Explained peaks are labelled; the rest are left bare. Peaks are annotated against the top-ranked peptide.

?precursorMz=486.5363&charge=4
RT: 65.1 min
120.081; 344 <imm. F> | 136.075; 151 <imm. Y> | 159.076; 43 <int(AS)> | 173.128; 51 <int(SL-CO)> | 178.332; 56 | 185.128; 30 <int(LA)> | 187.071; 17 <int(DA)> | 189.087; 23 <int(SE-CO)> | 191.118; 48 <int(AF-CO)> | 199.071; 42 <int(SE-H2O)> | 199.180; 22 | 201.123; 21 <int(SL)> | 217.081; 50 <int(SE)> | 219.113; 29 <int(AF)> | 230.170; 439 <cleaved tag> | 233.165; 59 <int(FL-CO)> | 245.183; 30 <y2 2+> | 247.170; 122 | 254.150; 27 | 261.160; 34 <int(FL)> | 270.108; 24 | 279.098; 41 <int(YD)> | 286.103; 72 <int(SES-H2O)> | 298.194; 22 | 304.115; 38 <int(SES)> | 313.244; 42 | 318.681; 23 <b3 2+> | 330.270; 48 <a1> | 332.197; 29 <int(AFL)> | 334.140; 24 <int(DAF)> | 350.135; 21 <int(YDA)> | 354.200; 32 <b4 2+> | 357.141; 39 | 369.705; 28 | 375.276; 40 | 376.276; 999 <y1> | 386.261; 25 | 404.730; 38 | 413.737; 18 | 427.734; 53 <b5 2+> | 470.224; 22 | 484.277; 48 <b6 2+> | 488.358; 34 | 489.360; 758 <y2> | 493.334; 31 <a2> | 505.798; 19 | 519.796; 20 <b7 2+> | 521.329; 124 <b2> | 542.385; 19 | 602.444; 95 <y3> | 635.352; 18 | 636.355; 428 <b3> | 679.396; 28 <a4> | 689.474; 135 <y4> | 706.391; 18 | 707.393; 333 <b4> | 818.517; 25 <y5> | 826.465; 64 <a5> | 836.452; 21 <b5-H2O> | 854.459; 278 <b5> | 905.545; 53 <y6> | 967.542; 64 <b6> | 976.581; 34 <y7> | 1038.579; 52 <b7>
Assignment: K[TMT6plex]YDAFLASESLIK[TMT6plex]
Chance of being right: 98%
Also possible: none
Molecular formula: C85[13C]8H149N17[15N]2O25 | Precursor mass error: -1.0 ppm | Backbone bonds with an ion: 11 of 12 | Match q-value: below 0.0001 | From protein: Large ribosomal subunit protein uL1 (RPL10A, P62906) | Position in protein: 106-118 | Neutral mass: 1942.116 Da | Order taken from the database: K1-Y2

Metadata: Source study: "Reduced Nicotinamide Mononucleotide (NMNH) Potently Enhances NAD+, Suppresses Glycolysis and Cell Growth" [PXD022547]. Material from Homo sapiens was analysed. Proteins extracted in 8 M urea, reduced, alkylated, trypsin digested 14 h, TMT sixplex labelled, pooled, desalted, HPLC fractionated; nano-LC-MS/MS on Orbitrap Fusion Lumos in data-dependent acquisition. Experimental condition: material: cultured cells. Proteolytic enzyme: trypsin. Which instrument and fragmentation? Orbitrap Fusion Lumos and HCD.